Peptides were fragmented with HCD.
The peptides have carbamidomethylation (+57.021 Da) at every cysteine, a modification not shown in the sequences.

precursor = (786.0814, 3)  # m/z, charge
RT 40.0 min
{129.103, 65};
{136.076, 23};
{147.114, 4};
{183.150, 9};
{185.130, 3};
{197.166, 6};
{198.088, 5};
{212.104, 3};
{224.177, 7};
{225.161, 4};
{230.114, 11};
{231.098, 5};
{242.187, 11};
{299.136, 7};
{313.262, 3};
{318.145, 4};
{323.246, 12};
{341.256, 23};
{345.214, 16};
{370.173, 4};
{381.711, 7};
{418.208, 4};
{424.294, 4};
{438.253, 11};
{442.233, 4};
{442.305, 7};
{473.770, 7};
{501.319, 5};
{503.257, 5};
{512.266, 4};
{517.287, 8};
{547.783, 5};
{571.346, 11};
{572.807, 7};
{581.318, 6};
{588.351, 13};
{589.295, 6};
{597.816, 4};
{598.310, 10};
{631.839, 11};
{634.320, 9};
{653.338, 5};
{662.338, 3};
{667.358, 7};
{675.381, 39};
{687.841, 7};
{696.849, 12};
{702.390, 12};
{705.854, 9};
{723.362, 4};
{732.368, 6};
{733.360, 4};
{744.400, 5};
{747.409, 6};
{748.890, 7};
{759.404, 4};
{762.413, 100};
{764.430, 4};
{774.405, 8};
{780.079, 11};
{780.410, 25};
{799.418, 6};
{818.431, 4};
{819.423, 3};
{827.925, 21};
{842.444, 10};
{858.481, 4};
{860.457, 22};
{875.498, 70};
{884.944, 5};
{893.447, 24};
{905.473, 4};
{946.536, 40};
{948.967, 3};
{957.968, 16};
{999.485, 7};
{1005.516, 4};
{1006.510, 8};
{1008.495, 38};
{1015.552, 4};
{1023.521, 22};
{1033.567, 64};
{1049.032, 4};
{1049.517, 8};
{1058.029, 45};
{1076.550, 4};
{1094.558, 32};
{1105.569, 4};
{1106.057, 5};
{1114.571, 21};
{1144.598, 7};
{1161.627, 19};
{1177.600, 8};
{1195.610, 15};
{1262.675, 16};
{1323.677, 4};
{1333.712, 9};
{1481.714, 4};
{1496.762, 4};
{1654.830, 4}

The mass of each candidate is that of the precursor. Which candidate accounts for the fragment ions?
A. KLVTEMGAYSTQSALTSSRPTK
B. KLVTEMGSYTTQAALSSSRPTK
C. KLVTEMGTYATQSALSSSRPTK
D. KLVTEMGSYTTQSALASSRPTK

C, KLVTEMGTYATQSALSSSRPTK.

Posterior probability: 0.99
Peak annotations:
129.103 → y1-H2O
136.076 → imm. Y
147.114 → y1
185.130 → int AL
212.104 → int TQ-H2O
224.177 → b2-H2O
225.161 → b2-NH3
230.114 → int TQ
231.098 → int TE
242.187 → b2
313.262 → a3
323.246 → b3-H2O
341.256 → b3
345.214 → y3
381.711 → y7^2
418.208 → int SSSR
424.294 → b4-H2O
438.253 → y8^2
442.305 → b4
473.770 → y9^2
501.319 → y4
503.257 → b9-H2O^2
512.266 → b9^2
517.287 → y10^2
547.783 → b10^2
571.346 → b5
572.807 → y11-NH3^2
581.318 → y11^2
588.351 → y5
589.295 → b11-H2O^2
598.310 → b11^2
631.839 → y12^2
653.338 → b12-H2O^2
662.338 → b12^2
667.358 → y13^2
675.381 → y6
696.849 → b13-H2O^2
702.390 → b6
705.854 → b13^2
732.368 → b14-H2O^2
744.400 → y7-H2O
748.890 → y14^2
759.404 → b7
762.413 → y7
780.079 → p-H2O^3
780.410 → p-NH3^3
799.418 → y15^2
819.423 → y16-NH3^2
827.925 → y16^2
842.444 → b8-H2O
858.481 → y8-NH3
860.457 → b8
875.498 → y8
884.944 → b17^2
893.447 → y17^2
946.536 → y9
948.967 → y18-H2O^2
957.968 → y18^2
999.485 → y19-H2O^2
1005.516 → b9-H2O
1006.510 → b19^2
1008.495 → y19^2
1015.552 → y10-H2O
1023.521 → b9
1033.567 → y10
1049.032 → y20-H2O^2
1049.517 → y20-NH3^2
1058.029 → y20^2
1076.550 → b10-H2O
1094.558 → b10
1105.569 → b21^2
1106.057 → y21-NH3^2
1114.571 → y21^2
1144.598 → y11-NH3
1161.627 → y11
1177.600 → b11-H2O
1195.610 → b11
1262.675 → y12
1323.677 → b12
1333.712 → y13
1496.762 → y14
1654.830 → y16